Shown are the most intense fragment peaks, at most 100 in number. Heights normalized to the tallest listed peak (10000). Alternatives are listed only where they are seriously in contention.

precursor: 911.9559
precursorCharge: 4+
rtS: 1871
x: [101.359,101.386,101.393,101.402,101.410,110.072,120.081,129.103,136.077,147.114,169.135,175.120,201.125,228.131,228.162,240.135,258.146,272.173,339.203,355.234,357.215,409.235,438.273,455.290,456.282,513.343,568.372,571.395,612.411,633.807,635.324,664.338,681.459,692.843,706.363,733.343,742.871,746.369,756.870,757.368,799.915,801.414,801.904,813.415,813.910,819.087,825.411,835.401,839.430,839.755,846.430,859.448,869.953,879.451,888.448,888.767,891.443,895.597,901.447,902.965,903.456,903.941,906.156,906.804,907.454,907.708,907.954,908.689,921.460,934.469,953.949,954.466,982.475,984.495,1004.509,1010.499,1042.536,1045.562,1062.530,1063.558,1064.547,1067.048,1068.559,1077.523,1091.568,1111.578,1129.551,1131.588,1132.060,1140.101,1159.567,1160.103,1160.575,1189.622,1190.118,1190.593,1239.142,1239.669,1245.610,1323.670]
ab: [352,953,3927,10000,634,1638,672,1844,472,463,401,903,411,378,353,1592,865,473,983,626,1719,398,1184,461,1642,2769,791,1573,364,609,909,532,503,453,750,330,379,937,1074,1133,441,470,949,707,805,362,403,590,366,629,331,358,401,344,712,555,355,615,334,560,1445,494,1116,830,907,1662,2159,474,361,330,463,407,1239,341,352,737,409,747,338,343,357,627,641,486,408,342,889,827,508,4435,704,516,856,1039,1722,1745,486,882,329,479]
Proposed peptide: EVADRIIFMDHGQILEQGTPQHFFEAPEHPR
Confidence: 0.99
PTMs: none | Chemical formula: C163H242N46O48S | Mass error: +8.6 ppm | Backbone bonds with an ion: 18 of 30 | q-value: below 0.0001 | Protein match: Amino acid ABC transporter, ATP-binding protein (DVU_1236, Q72CP7) | Residues: 208-238 | Species: Nitratidesulfovibrio vulgaris | Observed mass: 3643.794 Da | Order not fixed by the main ion series: E1-D10, G18-T19, P20-Q21, P27-E28
What each peak is:
175.120 y1
272.173 y2
409.235 y3
635.324 y5
706.363 y6
835.401 y7
982.475 y8
1129.551 y9
633.807 y10^2+
746.369 y12^2+
825.411 y14^2+
953.949 y16^2+
1010.499 y17^2+
1067.048 y18^2+
1159.567 y20^2+
819.087 y21^3+
1190.593 b10
664.338 b11^2+
692.843 b12^2+
756.870 b13^2+
813.415 b14^2+
869.953 b15^2+
934.469 b16^2+
1077.523 b19^2+
1190.118 b21^2+
839.430 b22^3+
888.448 b23^3+
1323.670 b23-NH3^2+
201.125 a2
907.454 precursor-H2O^4+
907.708 precursor-NH3^4+
355.234 QIL internal
110.072 imm H
120.081 imm F
757.368 b13^2+ iso1
813.910 b14^2+ iso1
907.954 precursor-NH3^4+ iso1

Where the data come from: Species in the dataset: Nitratidesulfovibrio vulgaris str. Hildenborough and Methanococcus maripaludis S2. Experimental condition: material: whole cells; medium: CCMA medium, anaerobic, 37 °C; time: stationary phase. The protease used was trypsin. Spectra from Orbitrap Exploris 480, fragmentation method HCD.